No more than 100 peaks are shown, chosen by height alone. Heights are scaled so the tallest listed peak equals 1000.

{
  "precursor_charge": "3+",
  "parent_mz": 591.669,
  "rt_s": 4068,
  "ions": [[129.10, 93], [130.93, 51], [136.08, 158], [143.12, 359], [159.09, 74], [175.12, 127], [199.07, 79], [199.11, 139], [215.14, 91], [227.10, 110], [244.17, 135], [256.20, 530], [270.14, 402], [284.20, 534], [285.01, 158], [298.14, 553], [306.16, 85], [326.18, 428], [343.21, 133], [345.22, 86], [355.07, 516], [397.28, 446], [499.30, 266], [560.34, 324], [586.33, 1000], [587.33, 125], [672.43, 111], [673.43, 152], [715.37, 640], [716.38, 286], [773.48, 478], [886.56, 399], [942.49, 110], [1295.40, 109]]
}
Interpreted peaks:
586.33: y6
715.37: y7
284.20: b2
256.20: a2
397.28: b3
326.18: y3-NH3
143.12: a1
560.34: b4
716.38: y7 iso1
499.30: y5
136.08: imm(Y)
673.43: b5
343.21: y3
175.12: y1
587.33: y6 iso1
942.49: y9
Best match: [+57.0215]-LLIYLASNLESGVPAR (confidence 70%)
Observed mass: 1771.985 Da

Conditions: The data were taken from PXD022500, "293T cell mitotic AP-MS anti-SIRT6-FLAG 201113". The specimen is from Homo sapiens. The study asks how SIRT6 and the anaphase-promoting complex (APC/C) regulate each other during mitosis. HEK293T cells stably expressing FLAG-tagged SIRT6 or an empty vector were arrested in mitosis with paclitaxel, and anti-FLAG immunoprecipitates were analysed by affinity purification mass spectrometry to find SIRT6 interaction partners. Sample details: strain: HEK293T; material: cells; treatment: paclitaxel (mitotic arrest); time: mitosis; medium: DMEM with 10% fetal bovine serum; extract: anti-FLAG immunoprecipitation, in-gel digest. Digestion enzyme: trypsin. Instrument = Q Exactive HF; fragmentation = HCD.